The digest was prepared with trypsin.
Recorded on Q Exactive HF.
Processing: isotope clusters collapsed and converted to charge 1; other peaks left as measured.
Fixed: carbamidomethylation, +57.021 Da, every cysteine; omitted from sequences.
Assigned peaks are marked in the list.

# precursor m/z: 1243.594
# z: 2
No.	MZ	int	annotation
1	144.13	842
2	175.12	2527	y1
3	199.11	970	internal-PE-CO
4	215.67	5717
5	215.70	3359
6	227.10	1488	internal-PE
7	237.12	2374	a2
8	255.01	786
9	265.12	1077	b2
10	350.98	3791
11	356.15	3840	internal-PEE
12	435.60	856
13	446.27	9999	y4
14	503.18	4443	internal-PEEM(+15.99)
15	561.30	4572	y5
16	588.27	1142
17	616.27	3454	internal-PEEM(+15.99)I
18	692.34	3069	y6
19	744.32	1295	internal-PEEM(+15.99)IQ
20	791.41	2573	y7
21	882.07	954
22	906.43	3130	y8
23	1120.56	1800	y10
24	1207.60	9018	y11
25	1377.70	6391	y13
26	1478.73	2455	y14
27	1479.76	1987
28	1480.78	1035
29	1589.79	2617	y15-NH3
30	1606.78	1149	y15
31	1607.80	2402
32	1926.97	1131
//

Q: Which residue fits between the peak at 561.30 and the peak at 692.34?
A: The peaks are 131.04 apart, matching methionine (M) with residue mass 131.04.

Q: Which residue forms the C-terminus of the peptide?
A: It is arginine (R).

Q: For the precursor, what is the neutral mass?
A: Multiplying (m/z − 1.00728) by 2 gives a neutral mass of 2485.173 Da.

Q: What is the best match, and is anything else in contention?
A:
- TYPEEM(+15.99)IQTGISTIDVMN(+0.98)SIAR (confidence 0.95)

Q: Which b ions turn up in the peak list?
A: b2.

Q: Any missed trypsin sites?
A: The peptide contains none.

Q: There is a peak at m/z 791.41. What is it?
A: The peak at m/z 791.41 is y7: the last 7 residues (VMNSIAR), charge 1+.

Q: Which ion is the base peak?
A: The ion y4 gives the peak at m/z 446.27; it corresponds to the last 4 residues (SIAR), charge 1+.